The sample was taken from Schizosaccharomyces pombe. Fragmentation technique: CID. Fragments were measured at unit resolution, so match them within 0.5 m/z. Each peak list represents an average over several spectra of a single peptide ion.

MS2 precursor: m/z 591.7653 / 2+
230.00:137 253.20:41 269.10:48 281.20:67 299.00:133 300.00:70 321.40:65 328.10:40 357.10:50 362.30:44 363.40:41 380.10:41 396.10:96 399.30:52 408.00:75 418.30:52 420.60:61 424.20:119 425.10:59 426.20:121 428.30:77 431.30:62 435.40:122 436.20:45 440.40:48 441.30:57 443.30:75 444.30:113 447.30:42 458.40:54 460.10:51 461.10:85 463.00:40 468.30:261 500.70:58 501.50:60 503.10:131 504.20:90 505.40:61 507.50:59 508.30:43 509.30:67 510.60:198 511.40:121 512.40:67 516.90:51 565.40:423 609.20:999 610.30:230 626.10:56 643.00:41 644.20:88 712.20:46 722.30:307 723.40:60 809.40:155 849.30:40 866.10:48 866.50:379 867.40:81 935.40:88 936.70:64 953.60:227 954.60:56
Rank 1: DNSGSISSNSSK (0.99)
Molecular formula: C44H75N15O23
Bond coverage: 6 of 11
Residues whose order the peaks leave open: D1-N2, N9-K12
Fragment matches:
- 230.00: b2
- 299.00: b3-H2O
- 357.10: b4-NH3
- 435.40: y4
- 436.20: y4 isotope
- 444.30: b5-NH3
- 461.10: b5
- 468.30: y10-H2O^2
- 609.20: y6
- 610.30: y6 isotope
- 644.20: b7-NH3
- 722.30: y7
- 723.40: y7 isotope
- 809.40: y8
- 849.30: y9-NH3
- 866.50: y9
- 867.40: y9 isotope
- 935.40: y10-H2O
- 953.60: y10
- 954.60: y10 isotope